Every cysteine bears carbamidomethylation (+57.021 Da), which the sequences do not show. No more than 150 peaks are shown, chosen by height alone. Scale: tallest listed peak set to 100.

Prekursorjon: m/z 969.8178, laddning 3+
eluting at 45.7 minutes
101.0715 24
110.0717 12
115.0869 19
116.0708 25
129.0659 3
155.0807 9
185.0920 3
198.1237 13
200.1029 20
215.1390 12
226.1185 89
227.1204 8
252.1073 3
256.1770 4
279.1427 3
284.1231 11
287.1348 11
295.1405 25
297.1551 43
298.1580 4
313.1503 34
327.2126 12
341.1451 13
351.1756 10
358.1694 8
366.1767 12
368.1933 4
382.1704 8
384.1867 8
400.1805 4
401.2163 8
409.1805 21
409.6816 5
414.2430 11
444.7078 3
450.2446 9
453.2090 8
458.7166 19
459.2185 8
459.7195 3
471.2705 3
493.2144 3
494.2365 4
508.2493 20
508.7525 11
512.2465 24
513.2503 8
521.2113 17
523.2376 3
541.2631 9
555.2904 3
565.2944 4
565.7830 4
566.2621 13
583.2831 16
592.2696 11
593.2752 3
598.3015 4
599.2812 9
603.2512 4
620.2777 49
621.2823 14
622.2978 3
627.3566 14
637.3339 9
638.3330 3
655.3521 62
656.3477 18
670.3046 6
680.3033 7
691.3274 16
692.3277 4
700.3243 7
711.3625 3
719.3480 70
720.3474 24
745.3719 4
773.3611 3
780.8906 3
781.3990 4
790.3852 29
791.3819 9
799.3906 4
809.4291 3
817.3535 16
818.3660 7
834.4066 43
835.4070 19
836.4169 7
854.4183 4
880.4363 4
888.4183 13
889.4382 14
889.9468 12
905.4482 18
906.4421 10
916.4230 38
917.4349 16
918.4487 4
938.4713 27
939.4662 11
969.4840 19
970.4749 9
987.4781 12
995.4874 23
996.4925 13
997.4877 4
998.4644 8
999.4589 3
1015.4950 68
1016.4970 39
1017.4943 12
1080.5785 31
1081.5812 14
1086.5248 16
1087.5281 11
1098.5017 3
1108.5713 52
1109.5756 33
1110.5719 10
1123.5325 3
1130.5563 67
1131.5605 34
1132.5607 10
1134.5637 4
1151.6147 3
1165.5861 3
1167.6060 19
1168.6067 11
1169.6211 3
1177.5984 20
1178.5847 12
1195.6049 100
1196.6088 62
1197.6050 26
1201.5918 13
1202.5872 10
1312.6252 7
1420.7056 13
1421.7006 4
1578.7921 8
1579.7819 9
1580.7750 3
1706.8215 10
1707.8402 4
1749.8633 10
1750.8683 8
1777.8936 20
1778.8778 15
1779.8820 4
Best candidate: RVASGPSPGEGISPQSAQAPQAPGDNHVVP (0.99)
Elemental formula: C123H195N39O43
Calculated monoisotopic mass: 2906.4271 Da
Precursor error: +1.5 ppm
Bond coverage: 18 of 29
Source protein: Major vault protein (MVP, Q14764)
Species: Homo sapiens
Precursor neutral mass: 2906.432 Da
Order not fixed by the main ion series: R1-V2, P6-S7, P8-G9, P14-Q15, S16-A17, P20-Q21, P23-V28
Assigned peaks:
| m/z | ion |
|---|---|
| 116.0708 | y1 |
| 215.1390 | y2 |
| 834.4066 | y8 |
| 905.4482 | y9 |
| 1130.5563 | y11 |
| 565.7830 | y11++ |
| 1201.5918 | y12 |
| 256.1770 | b2 |
| 327.2126 | b3 |
| 414.2430 | b4 |
| 471.2705 | b5 |
| 655.3521 | b7 |
| 809.4291 | b9 |
| 938.4713 | b10 |
| 995.4874 | b11 |
| 1108.5713 | b12 |
| 1195.6049 | b13 |
| 598.3015 | b13++ |
| 1420.7056 | b15 |
| 1578.7921 | b17 |
| 1706.8215 | b18 |
| 1777.8936 | b19 |
| 889.4382 | b19++ |
| 719.3480 | y7-H2O |
| 888.4183 | y9-NH3 |
| 444.7078 | y9-NH3++ |
| 1015.4950 | y10-H2O |
| 508.2493 | y10-H2O++ |
| 1312.6252 | y13-NH3 |
| 799.3906 | y16-H2O++ |
| 637.3339 | b7-H2O |
| 368.1933 | b8-NH3++ |
| 1177.5984 | b13-H2O |
| 1178.5847 | b13-NH3 |
| 745.3719 | b16-H2O++ |
| 780.8906 | b17-H2O++ |
| 781.3990 | b17-NH3++ |
| 880.4363 | b19-H2O++ |
| 627.3566 | a7 |
| 1080.5785 | a12 |
| 1167.6060 | a13 |
| 155.0807 | int. GP |
| 185.0920 | int. PS |
| 198.1237 | int. PQ-CO |
| 200.1029 | int. AQ |
| 226.1185 | int. PQ |
| 252.1073 | int. NH |
| 284.1231 | int. PGE |
| 287.1348 | int. QSA |
| 295.1405 | int. SPQ-H2O |
| 297.1551 | int. QAP |
| 313.1503 | int. SPQ |
| 341.1451 | int. PGEG |
| 351.1756 | int. NHV |
| 358.1694 | int. SAQA |
| 384.1867 | int. PQSA |
| 400.1805 | int. SPQS |
| 450.2446 | int. NHVV |
| 512.2465 | int. PQSAQ |
| 521.2113 | int. PGDNH |
| 541.2631 | int. PGEGIS |
| 583.2831 | int. PQSAQA |
| 620.2777 | int. PGDNHV |
| 101.0715 | imm Q |
| 110.0717 | imm H |
| 227.1204 | int. PQ M+1 |
| 298.1580 | int. QAP M+1 |
| 508.7525 | y10-H2O++ M+1 |
| 513.2503 | int. PQSAQ M+1 |
| 621.2823 | int. PGDNHV M+1 |
| 638.3330 | b7-H2O M+1 |
| 720.3474 | y7-H2O M+1 |
| 835.4070 | y8 M+1 |
| 836.4169 | y8 M+2 |
| 889.9468 | b19++ M+1 |
| 939.4662 | b10 M+1 |
| 996.4925 | b11 M+1 |
| 997.4877 | b11 M+2 |
| 1016.4970 | y10-H2O M+1 |
| 1017.4943 | y10-H2O M+2 |
| 1081.5812 | a12 M+1 |
| 1109.5756 | b12 M+1 |
| 1110.5719 | b12 M+2 |
| 1131.5605 | y11 M+1 |
| 1132.5607 | y11 M+2 |
| 1168.6067 | a13 M+1 |
| 1196.6088 | b13 M+1 |
| 1197.6050 | b13 M+2 |
| 1202.5872 | y12 M+1 |
| 1421.7006 | b15 M+1 |
| 1579.7819 | b17 M+1 |
| 1580.7750 | b17 M+2 |

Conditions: Sample origin: Homo sapiens. The sample: material: colon tissue; method: LC-MS/MS, Q Exactive HF. Fragmentation used: HCD.